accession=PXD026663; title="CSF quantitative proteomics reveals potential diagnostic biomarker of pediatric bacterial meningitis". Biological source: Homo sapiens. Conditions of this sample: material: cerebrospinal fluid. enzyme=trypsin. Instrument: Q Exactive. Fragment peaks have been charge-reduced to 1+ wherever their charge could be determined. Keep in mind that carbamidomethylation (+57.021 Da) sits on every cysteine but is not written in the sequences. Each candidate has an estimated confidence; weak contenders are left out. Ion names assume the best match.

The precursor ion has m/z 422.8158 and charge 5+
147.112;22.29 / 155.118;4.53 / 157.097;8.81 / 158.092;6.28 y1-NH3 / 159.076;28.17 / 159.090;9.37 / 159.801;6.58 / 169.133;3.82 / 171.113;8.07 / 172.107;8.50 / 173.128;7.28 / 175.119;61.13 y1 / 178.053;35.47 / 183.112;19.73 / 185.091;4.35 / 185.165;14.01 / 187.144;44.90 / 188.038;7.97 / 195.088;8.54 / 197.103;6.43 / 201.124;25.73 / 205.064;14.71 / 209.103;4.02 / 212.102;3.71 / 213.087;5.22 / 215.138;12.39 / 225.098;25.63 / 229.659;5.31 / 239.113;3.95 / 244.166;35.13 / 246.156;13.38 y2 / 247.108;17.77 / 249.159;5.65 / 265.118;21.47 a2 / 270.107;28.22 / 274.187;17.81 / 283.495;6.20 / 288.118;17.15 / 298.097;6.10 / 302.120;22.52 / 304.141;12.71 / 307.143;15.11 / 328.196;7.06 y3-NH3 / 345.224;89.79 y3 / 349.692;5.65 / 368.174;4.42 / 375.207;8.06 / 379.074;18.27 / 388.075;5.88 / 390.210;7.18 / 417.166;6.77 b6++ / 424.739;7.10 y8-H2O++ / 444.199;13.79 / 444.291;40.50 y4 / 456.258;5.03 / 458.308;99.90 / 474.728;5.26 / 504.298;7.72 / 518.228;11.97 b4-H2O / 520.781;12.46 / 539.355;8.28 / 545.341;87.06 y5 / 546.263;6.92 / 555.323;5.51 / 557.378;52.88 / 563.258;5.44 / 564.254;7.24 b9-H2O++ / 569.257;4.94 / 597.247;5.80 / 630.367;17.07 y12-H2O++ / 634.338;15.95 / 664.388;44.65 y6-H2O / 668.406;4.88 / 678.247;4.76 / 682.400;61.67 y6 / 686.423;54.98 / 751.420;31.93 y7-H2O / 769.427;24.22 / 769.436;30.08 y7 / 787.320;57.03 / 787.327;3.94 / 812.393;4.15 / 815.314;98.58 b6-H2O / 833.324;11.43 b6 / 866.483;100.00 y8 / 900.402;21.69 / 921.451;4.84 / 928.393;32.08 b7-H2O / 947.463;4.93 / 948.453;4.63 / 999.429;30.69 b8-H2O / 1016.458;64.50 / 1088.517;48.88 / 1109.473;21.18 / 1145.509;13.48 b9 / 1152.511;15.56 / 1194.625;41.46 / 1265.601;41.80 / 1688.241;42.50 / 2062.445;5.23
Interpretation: EYKDCHLAQVPSHTVVAR - 99%
Elemental formula: C91H144N28O28S
Monoisotopic mass: 2109.0426 Da
Explained intensity: 39%
Cleavages seen: 10 of 17
Taxon: Homo sapiens